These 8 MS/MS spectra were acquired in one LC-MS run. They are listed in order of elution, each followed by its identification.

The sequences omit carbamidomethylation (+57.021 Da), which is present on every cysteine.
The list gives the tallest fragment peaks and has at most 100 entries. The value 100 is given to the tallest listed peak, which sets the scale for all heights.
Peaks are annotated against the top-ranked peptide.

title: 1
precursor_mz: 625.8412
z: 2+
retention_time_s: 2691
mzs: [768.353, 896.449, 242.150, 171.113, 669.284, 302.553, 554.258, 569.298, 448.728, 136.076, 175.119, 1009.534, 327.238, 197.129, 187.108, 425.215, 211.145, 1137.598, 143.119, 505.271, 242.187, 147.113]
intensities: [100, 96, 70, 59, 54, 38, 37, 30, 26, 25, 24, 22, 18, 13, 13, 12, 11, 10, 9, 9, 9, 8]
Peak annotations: 136.076 -> imm Y | 143.119 -> a2 | 171.113 -> b2 | 175.119 -> y1 | 242.150 -> b3 | 242.187 -> internal-IK | 425.215 -> y3 | 448.728 -> y7++ | 505.271 -> y8++ | 554.258 -> y4 | 569.298 -> y10++ | 669.284 -> y5 | 768.353 -> y6 | 896.449 -> y7 | 1009.534 -> y8 | 1137.598 -> y10
Candidate peptides:
  IGAIKVDEYSR, 0.99
Precursor mass error: +1.0 ppm | Matched intensity: 86% | From protein: Glutathione reductase (KK1_027338, A0A151S7T2)

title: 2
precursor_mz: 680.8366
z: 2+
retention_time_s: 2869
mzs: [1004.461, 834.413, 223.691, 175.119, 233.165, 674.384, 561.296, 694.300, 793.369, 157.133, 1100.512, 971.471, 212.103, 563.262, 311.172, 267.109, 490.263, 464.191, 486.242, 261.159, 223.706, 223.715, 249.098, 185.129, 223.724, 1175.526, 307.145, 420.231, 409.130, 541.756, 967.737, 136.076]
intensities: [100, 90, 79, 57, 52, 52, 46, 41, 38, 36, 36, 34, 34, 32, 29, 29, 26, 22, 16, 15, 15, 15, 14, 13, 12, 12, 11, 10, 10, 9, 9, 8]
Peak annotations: 157.133 -> internal-LA-CO | 175.119 -> y1 | 185.129 -> internal-LA | 233.165 -> a2 | 249.098 -> internal-EH-H2O | 261.159 -> b2 | 267.109 -> internal-EH | 486.242 -> y8++ | 490.263 -> y4 | 541.756 -> y9-H2O++ | 561.296 -> y5 | 674.384 -> y6 | 834.413 -> y7 | 971.471 -> y8 | 1100.512 -> y9
Candidate peptides:
  FIEHCLATVDR, 0.99
Precursor mass error: -1.4 ppm | Matched intensity: 53%

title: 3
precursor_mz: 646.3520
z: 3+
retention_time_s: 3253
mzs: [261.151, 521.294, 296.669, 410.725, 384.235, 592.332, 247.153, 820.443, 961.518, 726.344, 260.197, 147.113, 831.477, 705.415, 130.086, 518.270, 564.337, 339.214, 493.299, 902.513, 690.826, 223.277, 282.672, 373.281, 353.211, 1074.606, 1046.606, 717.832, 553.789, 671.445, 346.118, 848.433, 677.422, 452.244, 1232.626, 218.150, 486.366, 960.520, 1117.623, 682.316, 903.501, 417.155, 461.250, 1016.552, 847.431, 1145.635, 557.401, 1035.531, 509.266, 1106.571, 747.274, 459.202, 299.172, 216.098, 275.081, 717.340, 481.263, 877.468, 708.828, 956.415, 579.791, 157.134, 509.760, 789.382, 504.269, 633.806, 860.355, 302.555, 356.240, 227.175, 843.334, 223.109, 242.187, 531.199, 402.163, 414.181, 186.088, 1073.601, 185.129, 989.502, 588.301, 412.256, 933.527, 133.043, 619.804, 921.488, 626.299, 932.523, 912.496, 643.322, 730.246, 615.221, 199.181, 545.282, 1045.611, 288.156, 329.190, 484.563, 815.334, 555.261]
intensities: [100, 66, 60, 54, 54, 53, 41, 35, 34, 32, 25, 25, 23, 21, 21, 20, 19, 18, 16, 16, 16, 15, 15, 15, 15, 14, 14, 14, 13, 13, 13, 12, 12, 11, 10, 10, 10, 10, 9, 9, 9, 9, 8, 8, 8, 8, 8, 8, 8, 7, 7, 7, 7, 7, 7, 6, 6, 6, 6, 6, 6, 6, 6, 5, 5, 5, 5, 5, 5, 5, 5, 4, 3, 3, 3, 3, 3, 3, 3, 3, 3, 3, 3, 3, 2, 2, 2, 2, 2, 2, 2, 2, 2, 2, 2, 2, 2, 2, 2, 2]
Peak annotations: 130.086 -> y1-NH3 | 133.043 -> imm C(cam) | 147.113 -> y1 | 157.134 -> internal-AI-CO | 185.129 -> internal-AI | 186.088 -> internal-NA | 199.181 -> internal-LL-CO | 216.098 -> internal-TN | 227.175 -> internal-LL | 242.187 -> y2-H2O | 260.197 -> y2 | 261.151 -> b4++ | 275.081 -> internal-CN | 288.156 -> b5-NH3++ | 296.669 -> b5++ | 299.172 -> internal-NAL | 346.118 -> internal-NAC | 353.211 -> b6++ | 356.240 -> a3 | 373.281 -> y3 | 384.235 -> b3 | 402.163 -> internal-DTNA | 410.725 -> b7++ | 412.256 -> internal-NALL | 417.155 -> internal-ACNA | 452.244 -> b8-H2O++ | 459.202 -> internal-CNAL | 461.250 -> b8++ | 486.366 -> y4 | 493.299 -> a4 | 504.269 -> b4-NH3 | 509.266 -> b9-H2O++ | 509.760 -> b9-NH3++ | 518.270 -> b9++ | 521.294 -> b4 | 553.789 -> b10++ | 557.401 -> y5 | 564.337 -> a5 | 592.332 -> b5 | 633.806 -> b11++ | 671.445 -> y6 | 677.422 -> a6 | 682.316 -> b12-NH3++ | 690.826 -> b12++ | 705.415 -> b6 | 717.340 -> b13-H2O++ | 717.832 -> b13-NH3++ | 726.344 -> b13++ | 820.443 -> b7 | 831.477 -> y7 | 902.513 -> y8 | 921.488 -> b8 | 1016.552 -> y9 | 1035.531 -> b9 | 1106.571 -> b10 | 1232.626 -> y11
Candidate peptides:
  RVQHAIDTNACNALLLK, 0.99
Precursor mass error: +1.5 ppm | Matched intensity: 74% | From protein: phosphopyruvate hydratase (KK1_010181, A0A151TV65)

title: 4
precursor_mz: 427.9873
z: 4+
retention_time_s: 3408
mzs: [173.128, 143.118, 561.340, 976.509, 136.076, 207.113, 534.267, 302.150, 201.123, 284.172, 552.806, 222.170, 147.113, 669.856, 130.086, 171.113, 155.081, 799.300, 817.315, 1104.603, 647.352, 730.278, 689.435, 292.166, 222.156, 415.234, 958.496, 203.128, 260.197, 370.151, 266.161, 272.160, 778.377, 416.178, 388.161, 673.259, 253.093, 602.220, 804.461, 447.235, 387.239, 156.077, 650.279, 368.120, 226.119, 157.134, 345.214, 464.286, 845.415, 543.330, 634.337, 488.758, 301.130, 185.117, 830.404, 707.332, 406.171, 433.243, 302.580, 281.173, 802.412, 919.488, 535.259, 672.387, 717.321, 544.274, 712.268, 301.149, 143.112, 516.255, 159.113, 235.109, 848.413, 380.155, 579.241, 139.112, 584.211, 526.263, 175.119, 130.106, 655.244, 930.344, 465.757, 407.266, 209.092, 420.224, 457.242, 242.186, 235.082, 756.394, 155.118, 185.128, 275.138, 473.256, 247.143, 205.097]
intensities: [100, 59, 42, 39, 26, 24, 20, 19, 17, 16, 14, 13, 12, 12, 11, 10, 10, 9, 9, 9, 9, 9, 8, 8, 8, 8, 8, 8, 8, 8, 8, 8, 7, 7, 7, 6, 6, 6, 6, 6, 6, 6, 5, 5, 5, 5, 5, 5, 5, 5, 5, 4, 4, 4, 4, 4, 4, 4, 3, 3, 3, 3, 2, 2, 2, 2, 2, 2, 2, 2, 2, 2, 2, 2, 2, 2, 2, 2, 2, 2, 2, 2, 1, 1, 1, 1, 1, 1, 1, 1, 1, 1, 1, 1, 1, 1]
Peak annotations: 130.086 -> y1-NH3 | 136.076 -> imm Y | 143.118 -> a2 | 147.113 -> y1 | 171.113 -> b2 | 242.186 -> y2-H2O | 260.197 -> y2 | 272.160 -> internal-SIA | 281.173 -> y5++ | 301.149 -> internal-KGD | 302.150 -> internal-PGF | 407.266 -> y3 | 415.234 -> internal-PGFL | 416.178 -> internal-KGDD | 420.224 -> internal-AYKG | 464.286 -> y4 | 488.758 -> y9++ | 552.806 -> y10++ | 561.340 -> y5 | 634.337 -> y11++ | 669.856 -> y12++ | 689.435 -> y6 | 804.461 -> y7 | 919.488 -> y8 | 958.496 -> y9-H2O | 976.509 -> y9 | 1104.603 -> y10
Candidate peptides:
  AVSIAYKGDDKPGFLK, 0.99
Precursor mass error: +0.3 ppm | Matched intensity: 43% | From protein: Uncharacterized protein At4g01050 family (KK1_002305, A0A151SMS0)

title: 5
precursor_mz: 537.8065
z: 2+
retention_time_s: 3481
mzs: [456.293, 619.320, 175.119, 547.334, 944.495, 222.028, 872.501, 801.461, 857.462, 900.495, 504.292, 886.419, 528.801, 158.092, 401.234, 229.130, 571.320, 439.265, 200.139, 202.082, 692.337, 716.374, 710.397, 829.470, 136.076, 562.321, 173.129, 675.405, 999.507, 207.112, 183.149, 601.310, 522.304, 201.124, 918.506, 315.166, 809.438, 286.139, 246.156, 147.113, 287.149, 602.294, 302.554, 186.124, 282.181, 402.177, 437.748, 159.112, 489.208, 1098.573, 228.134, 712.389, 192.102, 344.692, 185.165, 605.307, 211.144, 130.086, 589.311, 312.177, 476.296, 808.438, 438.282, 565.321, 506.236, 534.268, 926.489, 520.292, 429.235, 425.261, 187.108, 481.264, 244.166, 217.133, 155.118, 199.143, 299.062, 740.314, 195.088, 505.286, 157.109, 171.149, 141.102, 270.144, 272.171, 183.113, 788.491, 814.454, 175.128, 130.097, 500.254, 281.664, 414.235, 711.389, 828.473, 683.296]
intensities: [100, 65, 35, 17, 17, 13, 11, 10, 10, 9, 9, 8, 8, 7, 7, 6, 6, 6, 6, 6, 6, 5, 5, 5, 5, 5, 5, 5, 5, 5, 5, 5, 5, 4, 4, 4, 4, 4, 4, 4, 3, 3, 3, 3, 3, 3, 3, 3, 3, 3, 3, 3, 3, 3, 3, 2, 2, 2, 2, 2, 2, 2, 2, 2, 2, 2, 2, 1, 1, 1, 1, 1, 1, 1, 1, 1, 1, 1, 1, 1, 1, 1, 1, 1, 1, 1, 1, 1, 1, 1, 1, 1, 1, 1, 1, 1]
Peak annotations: 157.109 -> y1-H2O | 158.092 -> y1-NH3 | 173.129 -> a2 | 175.119 -> y1 | 183.113 -> b2-H2O | 183.149 -> internal-PI-CO | 201.124 -> b2 | 211.144 -> internal-PI | 229.130 -> y2-NH3 | 246.156 -> y2 | 282.181 -> internal-PIA | 429.235 -> y7-NH3++ | 437.748 -> y7++ | 438.282 -> y4-H2O | 439.265 -> y4-NH3 | 456.293 -> y4 | 476.296 -> a4 | 481.264 -> y8++ | 504.292 -> b4 | 506.236 -> internal-SFRD | 528.801 -> parent-H2O++ | 571.320 -> y5 | 601.310 -> b5-H2O | 602.294 -> b5-NH3 | 619.320 -> b5 | 710.397 -> y6-NH3 | 716.374 -> b6 | 857.462 -> y7-NH3 | 872.501 -> a8 | 900.495 -> b8 | 944.495 -> y8-NH3
Candidate peptides:
  LSFRDPIAR, 0.99
Precursor mass error: +0.3 ppm | Matched intensity: 62% | From protein: Antiholin-like protein lrgB (KK1_044421, A0A151QWI6)
Likely co-fragmented peptide: VSNIVVIGHSACGGIK (3+, m/z 537.63): 147.113 -> y1 | 187.108 -> b2 | 414.235 -> b4 | 534.268 -> y5 | 605.307 -> y6 | 692.337 -> y7 | 886.419 -> y9 | 999.507 -> y10 | 1098.573 -> y11

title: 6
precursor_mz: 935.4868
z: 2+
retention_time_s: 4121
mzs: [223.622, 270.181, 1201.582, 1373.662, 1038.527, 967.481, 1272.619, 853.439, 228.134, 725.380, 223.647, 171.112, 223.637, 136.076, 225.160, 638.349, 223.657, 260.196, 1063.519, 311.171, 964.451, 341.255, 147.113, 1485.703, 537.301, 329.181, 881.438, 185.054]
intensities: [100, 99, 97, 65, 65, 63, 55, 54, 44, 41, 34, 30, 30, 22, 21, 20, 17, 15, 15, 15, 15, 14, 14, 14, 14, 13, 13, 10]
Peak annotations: 136.076 -> imm Y | 147.113 -> y1 | 171.112 -> b2 | 228.134 -> internal-VQ | 260.196 -> y2 | 270.181 -> b3 | 311.171 -> internal-VQT-H2O | 329.181 -> internal-VQT | 537.301 -> y4 | 638.349 -> y5 | 725.380 -> y6 | 853.439 -> y8 | 967.481 -> y9 | 1038.527 -> y10 | 1201.582 -> y11 | 1272.619 -> y12 | 1373.662 -> y13
Candidate peptides:
  LGVVQTAYANGASTNYLK, 0.99
Precursor mass error: -2.2 ppm | Matched intensity: 72% | From protein: Phosphoacetylglucosamine mutase (KK1_013345, A0A151TJ63)

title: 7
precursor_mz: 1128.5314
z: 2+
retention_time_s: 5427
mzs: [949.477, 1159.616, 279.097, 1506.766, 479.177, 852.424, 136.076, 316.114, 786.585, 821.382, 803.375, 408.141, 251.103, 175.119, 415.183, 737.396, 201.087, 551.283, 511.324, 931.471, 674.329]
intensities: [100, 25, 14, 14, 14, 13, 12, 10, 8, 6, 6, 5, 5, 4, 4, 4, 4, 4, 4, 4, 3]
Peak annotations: 136.076 -> imm Y | 201.087 -> internal-EA | 251.103 -> a2 | 279.097 -> b2 | 316.114 -> internal-DEA | 408.141 -> b3 | 415.183 -> internal-DEAV | 479.177 -> b4 | 551.283 -> y4 | 674.329 -> internal-PPGFQF | 852.424 -> y7 | 931.471 -> y8-H2O | 949.477 -> y8 | 1159.616 -> y10 | 1506.766 -> y13
Candidate peptides:
  YDEAVGDPSYPLPPGFQFEK, 0.90
Precursor mass error: +2.7 ppm | Matched intensity: 88% | From protein: Rubredoxin (KK1_011104, A0A151TXQ3)

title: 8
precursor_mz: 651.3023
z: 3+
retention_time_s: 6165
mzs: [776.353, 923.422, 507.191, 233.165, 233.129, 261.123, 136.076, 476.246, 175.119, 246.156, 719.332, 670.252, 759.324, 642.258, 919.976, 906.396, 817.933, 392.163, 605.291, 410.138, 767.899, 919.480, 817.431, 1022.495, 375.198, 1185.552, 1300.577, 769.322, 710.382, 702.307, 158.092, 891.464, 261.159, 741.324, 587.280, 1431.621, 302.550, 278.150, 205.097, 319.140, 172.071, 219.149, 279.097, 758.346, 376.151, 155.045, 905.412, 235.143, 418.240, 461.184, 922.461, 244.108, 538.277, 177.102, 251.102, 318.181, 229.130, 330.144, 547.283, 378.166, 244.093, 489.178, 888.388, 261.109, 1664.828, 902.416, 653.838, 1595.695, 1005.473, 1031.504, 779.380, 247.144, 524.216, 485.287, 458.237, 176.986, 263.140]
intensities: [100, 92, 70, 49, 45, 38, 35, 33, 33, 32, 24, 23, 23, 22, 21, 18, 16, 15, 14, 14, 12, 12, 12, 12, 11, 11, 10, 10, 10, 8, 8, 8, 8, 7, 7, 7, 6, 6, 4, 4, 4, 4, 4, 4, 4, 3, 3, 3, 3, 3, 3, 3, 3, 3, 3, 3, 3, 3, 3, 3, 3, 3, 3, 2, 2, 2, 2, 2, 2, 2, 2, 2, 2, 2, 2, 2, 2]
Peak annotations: 136.076 -> imm Y | 158.092 -> y1-NH3 | 172.071 -> internal-GN | 175.119 -> y1 | 177.102 -> internal-FG-CO | 205.097 -> internal-FG | 219.149 -> internal-VF-CO | 229.130 -> y2-NH3 | 233.129 -> internal-PY-CO | 233.165 -> a2 | 235.143 -> internal-YV-CO | 244.093 -> internal-NE | 246.156 -> y2 | 247.144 -> internal-VF | 251.102 -> internal-DY-CO | 261.123 -> internal-PY | 261.159 -> b2 | 263.140 -> internal-YV | 279.097 -> internal-DY | 319.140 -> internal-FGN | 375.198 -> y3 | 378.166 -> internal-DYV | 392.163 -> internal-PYM | 410.138 -> internal-YMD | 458.237 -> y4-H2O | 476.246 -> y4 | 507.191 -> internal-PYMD | 587.280 -> y5-H2O | 605.291 -> y5 | 670.252 -> internal-PYMDY | 702.307 -> y6-NH3 | 719.332 -> y6 | 758.346 -> y7-H2O | 759.324 -> y7-NH3 | 769.322 -> internal-PYMDYV | 776.353 -> y7 | 905.412 -> y8-H2O | 906.396 -> y8-NH3 | 923.422 -> y8 | 1022.495 -> y9 | 1185.552 -> y10 | 1300.577 -> y11 | 1431.621 -> y12
Candidate peptides:
  FLPYMDYVFGNETEAR, 0.99
Precursor mass error: +1.5 ppm | Matched intensity: 81%

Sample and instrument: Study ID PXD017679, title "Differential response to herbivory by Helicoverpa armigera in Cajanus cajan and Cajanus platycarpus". The sample under study is from Cajanus cajan. Conditions of this sample: material: leaf. The protease here was trypsin. Acquired on Q Exactive HF.